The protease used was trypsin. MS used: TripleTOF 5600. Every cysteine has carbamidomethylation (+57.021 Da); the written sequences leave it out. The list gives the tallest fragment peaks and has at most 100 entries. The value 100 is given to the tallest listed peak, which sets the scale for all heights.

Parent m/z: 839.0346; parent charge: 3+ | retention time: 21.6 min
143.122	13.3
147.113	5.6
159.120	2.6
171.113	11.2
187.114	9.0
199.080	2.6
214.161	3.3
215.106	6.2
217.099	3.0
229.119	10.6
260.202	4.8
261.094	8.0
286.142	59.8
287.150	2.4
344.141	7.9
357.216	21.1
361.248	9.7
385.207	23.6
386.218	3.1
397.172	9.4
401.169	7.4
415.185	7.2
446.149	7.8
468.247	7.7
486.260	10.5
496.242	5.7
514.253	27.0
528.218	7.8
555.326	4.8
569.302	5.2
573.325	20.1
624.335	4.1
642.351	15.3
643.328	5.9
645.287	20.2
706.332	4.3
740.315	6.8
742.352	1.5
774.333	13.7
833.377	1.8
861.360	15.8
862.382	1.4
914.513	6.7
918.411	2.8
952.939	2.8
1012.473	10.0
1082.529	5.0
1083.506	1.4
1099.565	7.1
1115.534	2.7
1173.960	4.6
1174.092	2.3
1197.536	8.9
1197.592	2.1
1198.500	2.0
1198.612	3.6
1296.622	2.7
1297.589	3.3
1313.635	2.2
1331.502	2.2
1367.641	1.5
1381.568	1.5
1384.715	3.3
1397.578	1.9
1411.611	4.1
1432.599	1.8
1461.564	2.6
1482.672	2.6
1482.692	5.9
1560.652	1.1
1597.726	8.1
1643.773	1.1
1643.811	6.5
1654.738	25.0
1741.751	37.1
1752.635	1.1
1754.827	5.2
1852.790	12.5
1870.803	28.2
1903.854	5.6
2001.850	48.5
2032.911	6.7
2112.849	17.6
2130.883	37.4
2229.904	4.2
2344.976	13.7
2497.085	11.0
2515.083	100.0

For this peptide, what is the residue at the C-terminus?
It is lysine (K).

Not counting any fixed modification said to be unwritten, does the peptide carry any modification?
Yes, report phosphorylation on S19.

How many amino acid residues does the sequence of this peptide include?
The peptide has 24 residues.

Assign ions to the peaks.
147.113 is y1 +K, 361.248 is y3 +TL, 573.325 is y5 +PD, 740.315 is y6 +S[+79.9663], 1012.473 is y9 +GSK, 1083.506 is y10 +A, 1197.536 is y11 +N, 1296.622 is y12 +V, 706.332 is y13(2+) +D, 1482.692 is y14 +A, 1597.726 is y15 +D, 1654.738 is y16 +G, 1741.751 is y17 +S, 1870.803 is y18 +E, 2001.850 is y19 +M, 2130.883 is y20 +E, 2344.976 is y22 +DV, 171.113 is b2 +GL, 286.142 is b3 +D, 385.207 is b4 +V, 514.253 is b5 +E, 645.287 is b6 +M, 774.333 is b7 +E, 861.360 is b8 +S, 1432.599 is b14, 1560.652 is b16 +AG, 642.351 is y6-H3PO4, 1099.565 is y11-H3PO4, 1384.715 is y14-H3PO4, 1643.773 is y17-H3PO4, 862.382 is y17-H2O(2+), 1852.790 is y18-H2O, 1903.854 is y19-H3PO4, 2032.911 is y20-H3PO4, 2112.849 is y20-H2O, 496.242 is b5-H2O, 357.216 is a4, 486.260 is a5, 833.377 is a8, 2515.083 is parent, 229.119 is internal-LD, 401.169 is internal-DADV

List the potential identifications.
GLDVEMESGDADVNAGSKS[+79.9663]PDTLK
Chance of being right: 0.98

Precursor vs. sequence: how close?
That is an error of -0.5 ppm, since the calculated m/z is 839.0350.

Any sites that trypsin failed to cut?
1, after K18.

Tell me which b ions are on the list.
b2, b3, b4, b5, b6, b7, b8, b14 and b16.

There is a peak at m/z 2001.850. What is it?
m/z 2001.850 corresponds to y19, i.e. the last 19 residues (MESGDADVNAGSKSPDTLK), charge 1+.